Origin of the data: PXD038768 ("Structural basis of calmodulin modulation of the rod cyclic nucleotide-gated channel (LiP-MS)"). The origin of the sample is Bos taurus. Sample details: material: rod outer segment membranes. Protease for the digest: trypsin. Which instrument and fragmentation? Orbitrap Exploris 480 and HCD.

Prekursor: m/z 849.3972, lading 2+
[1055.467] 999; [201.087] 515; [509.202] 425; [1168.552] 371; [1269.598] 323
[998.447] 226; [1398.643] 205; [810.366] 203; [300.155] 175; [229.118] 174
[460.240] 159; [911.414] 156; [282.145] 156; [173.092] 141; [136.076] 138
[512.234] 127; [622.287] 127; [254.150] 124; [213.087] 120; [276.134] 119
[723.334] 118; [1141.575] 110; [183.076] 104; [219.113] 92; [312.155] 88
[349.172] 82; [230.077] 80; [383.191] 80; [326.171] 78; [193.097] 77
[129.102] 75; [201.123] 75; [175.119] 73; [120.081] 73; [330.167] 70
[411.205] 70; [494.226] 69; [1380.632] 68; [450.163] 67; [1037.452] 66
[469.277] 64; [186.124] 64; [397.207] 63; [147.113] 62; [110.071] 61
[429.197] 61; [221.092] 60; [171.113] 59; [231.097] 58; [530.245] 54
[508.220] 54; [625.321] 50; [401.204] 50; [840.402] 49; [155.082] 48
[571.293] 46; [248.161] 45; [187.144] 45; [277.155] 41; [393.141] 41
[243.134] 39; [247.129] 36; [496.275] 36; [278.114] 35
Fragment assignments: 147.11: y1 +K; 349.17: y3 +SD; 509.20: y4 +C(cam); 622.29: y5 +I; 723.33: y6 +T; 810.37: y7 +S; 911.41: y8 +T; 998.45: y9 +S; 1055.47: y10 +G; 1168.55: y11 +L; 1269.60: y12 +T; 1398.64: y13 +E; 201.09: b2 +EA; 300.16: b3 +V; 429.20: b4 +E; 530.25: b5 +T; 129.10: y1-H2O; 1037.45: y10-H2O; 1380.63: y13-H2O; 183.08: b2-H2O; 282.15: b3-H2O; 512.23: b5-H2O; 625.32: b6-H2O; 173.09: a2; 401.20: a4; 171.11: internal-AV; 201.12: internal-VE-CO; 213.09: internal-ET-H2O; 229.12: internal-VE; 231.10: internal-ET; 312.16: internal-VET-H2O; 330.17: internal-VET
Plausible peptides:
#1 EAVETLGSTSTIC(cam)SDK | 99%
Mods: carbamidomethylation on C13
Elemental formula: C68H116N18O30S
Error: -1.6 ppm
Share of listed intensity explained: 71%
Bonds covered: 13 of 15
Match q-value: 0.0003
Precursor neutral mass: 1696.780 Da
Peptide ends: one end was not made by the enzyme
Order not shown by the fragments: E1-A2, S14-D15